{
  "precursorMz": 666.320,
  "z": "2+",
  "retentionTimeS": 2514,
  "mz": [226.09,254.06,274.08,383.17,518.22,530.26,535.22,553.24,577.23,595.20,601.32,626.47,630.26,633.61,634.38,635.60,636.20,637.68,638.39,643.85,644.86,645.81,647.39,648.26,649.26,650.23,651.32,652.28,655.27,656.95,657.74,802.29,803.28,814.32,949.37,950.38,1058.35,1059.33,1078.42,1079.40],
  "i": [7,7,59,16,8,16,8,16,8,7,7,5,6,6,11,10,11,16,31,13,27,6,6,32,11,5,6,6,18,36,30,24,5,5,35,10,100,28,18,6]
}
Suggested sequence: [+26.0157]-NLEFFHEDVR
ID confidence: good, 85%
Close rivals: something else (speculative, 15%)
PTMs: an acetaldehyde adduct on the N-terminus; Observed mass: 1330.625 Da
Labelled peaks: 226.09 a2, 254.06 b2, 274.08 y2, 383.17 b3, 518.22 y4, 530.26 b4, 655.27 y5, 656.95 precursor-H2O++, 802.29 y6, 803.28 y6 iso1, 814.32 b6, 949.37 y7, 950.38 y7 iso1, 1058.35 b8, 1059.33 b8 iso1, 1078.42 y8, 1079.40 y8 iso1

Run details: The sample: run type: standard; material: synthetic tryptic peptide pool. Instrument: Orbitrap Fusion ETD; fragmentation: CID. Low-resolution MS/MS; allow 0.5 m/z on fragment masses. The peptides are synthetic standards.